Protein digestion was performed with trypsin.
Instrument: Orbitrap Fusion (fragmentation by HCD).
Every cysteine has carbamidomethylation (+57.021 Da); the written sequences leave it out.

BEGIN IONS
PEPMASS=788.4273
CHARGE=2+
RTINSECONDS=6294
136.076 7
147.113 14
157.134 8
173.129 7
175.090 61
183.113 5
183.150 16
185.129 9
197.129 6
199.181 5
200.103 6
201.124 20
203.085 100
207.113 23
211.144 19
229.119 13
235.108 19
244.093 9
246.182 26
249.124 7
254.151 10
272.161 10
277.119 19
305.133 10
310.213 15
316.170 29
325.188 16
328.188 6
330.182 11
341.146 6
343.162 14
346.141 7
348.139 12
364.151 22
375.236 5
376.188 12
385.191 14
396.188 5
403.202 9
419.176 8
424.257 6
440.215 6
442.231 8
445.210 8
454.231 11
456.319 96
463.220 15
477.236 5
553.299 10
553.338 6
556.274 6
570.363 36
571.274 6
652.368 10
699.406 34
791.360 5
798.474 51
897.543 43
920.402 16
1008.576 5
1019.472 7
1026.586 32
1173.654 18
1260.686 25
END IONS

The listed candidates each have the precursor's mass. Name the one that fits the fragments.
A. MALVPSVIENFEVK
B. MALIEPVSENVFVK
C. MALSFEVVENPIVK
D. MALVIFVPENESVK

Answer: C
b and y ions matched: 5 for A, 5 for B, 13 for C and 5 for D.

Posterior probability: 0.99
Interpreted peaks:
mz,ion
147.11,y1
157.13,int. AL-CO
173.13,int. LS-CO
175.09,a2
183.11,int. LS-H2O
183.15,int. PI-CO
185.13,int. AL
201.12,int. LS
203.09,b2
207.11,int. SF-CO
211.14,int. PI
229.12,int. EV
235.11,int. SF
244.09,int. EN
246.18,y2
249.12,int. FE-CO
254.15,int. ALS-H2O
272.16,int. ALS
277.12,int. FE
310.21,int. PIV
316.17,b3
325.19,int. NPI
328.19,int. EVV
341.15,int. ENP
343.16,int. VEN
346.14,int. SFE-H2O
364.15,int. SFE
376.19,int. FEV
385.19,b4-H2O
403.20,b4
424.26,int. NPIV
440.22,int. VENP
442.23,int. VVEN
454.23,int. ENPI
456.32,y4
463.22,int. SFEV
477.24,int. LSFE
553.34,y5-NH3
570.36,y5
699.41,y6
798.47,y7
897.54,y8
1008.58,y9-H2O
1026.59,y9
1173.65,y10
1260.69,y11